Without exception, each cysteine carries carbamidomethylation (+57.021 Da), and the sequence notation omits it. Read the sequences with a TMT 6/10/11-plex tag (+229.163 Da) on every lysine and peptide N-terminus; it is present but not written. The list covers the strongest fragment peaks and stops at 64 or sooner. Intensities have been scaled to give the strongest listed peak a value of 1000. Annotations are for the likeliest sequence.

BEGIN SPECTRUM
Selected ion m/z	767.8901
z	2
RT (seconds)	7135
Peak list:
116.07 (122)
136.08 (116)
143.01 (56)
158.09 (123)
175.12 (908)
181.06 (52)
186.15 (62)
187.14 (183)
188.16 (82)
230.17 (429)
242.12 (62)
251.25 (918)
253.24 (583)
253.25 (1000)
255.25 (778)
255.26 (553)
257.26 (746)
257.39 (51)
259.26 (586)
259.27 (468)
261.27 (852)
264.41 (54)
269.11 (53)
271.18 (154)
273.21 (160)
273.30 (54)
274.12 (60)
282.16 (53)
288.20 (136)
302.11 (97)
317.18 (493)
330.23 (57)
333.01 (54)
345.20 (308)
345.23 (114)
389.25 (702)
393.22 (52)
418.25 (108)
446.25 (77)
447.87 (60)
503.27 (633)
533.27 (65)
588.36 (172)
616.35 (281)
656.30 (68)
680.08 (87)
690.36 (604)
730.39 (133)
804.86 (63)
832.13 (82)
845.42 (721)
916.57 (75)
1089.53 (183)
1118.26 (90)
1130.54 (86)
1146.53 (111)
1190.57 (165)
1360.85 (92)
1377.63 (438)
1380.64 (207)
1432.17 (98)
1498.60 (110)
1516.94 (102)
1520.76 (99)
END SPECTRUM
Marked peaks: {"y1": 175.12, "y2": 288.20, "y3": 389.25, "y5": 690.36, "y9": 1089.53, "y10": 1190.57, "b1": 345.20, "b2": 446.25, "b3": 503.27, "b4": 616.35, "b5": 730.39, "b6": 845.42, "b8": 1146.53, "y1-NH3": 158.09, "y2-NH3": 271.18, "a2": 418.25, "a4": 588.36, "intact tag": 230.17}
Plausible peptides:
1. DTGINDWDTLR, 0.99
Formula: C63[13C]4H104N17[15N]O23 | Theoretical neutral mass: 1533.7626 Da | Intensity explained: 36% | Bond coverage: 9 of 10 | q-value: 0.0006 | Precursor neutral mass: 1533.766 Da

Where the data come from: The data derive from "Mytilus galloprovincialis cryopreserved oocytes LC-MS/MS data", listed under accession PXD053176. Species sampled: Mytilus galloprovincialis. Sample conditions: material: oocytes; multiplexed conditions: seawater control, DMSO 1.5 M, ethylene glycol 1.5 M, each cryoprotectant with flash freezing or monitored slow freezing; fraction: 2. Protein digestion was performed with trypsin. The instrument was LTQ Orbitrap Elite.